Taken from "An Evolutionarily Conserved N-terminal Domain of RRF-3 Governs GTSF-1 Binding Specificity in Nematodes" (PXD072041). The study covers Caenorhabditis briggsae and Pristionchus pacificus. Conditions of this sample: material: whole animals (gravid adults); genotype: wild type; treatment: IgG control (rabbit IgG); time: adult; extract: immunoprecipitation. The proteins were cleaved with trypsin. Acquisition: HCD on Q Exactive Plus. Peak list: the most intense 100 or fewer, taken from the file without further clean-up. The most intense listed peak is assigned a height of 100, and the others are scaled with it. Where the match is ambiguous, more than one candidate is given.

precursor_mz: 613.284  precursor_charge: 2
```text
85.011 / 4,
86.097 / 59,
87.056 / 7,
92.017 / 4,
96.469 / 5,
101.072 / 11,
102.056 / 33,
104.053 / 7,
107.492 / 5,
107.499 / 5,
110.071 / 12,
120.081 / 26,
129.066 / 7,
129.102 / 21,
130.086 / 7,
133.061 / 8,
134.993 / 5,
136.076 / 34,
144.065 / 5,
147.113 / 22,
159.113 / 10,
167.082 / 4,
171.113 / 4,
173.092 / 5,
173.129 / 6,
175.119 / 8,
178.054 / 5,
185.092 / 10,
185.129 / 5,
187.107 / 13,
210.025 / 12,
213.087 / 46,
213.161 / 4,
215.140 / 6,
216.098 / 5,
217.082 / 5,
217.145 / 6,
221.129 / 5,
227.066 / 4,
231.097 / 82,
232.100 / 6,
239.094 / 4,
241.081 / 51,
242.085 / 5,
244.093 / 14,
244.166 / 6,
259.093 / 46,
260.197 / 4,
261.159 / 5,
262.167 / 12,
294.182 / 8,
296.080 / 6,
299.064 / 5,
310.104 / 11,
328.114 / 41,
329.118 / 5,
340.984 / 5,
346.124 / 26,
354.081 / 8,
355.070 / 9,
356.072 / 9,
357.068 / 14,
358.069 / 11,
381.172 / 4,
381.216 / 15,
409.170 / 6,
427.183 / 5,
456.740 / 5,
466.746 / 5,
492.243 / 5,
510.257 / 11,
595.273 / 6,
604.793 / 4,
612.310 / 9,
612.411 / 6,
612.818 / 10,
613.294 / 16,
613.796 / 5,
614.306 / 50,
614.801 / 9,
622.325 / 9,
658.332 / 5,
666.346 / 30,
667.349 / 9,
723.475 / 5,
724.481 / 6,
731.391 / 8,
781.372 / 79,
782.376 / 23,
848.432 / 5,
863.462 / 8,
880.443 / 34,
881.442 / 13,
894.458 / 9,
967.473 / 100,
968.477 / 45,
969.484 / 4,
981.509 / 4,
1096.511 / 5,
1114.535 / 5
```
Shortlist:
#1 (ac)-SESVDGVESFK, fairly confident, 85%
Chemical formula: C52H80N12O22; Matched intensity: 55%; Bonds covered: 9 of 10; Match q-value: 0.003; Measured neutral mass: 1224.553 Da; Order not fixed by the main ion series: G6-V7
Matched peaks:
147.113 → y1 +K
294.182 → y2 +F
381.216 → y3 +S
510.257 → y4 +E
666.346 → y6 +GV
781.372 → y7 +D
880.443 → y8 +V
967.473 → y9 +S
1096.511 → y10 +E
259.093 → b2 +(ac)-SE
346.124 → b3 +S
129.102 → y1-H2O
130.086 → y1-NH3
492.243 → y4-H2O
241.081 → b2-H2O
328.114 → b3-H2O
427.183 → b4-H2O
102.056 → a1
231.097 → a2
159.113 → SV-CO internal
187.107 → SV internal
217.082 → ES internal
120.081 → imm(F)
232.100 → a2 M+1
242.085 → b2-H2O M+1
329.118 → b3-H2O M+1
667.349 → y6 M+1
782.376 → y7 M+1
881.442 → y8 M+1
968.477 → y9 M+1
969.484 → y9 M+2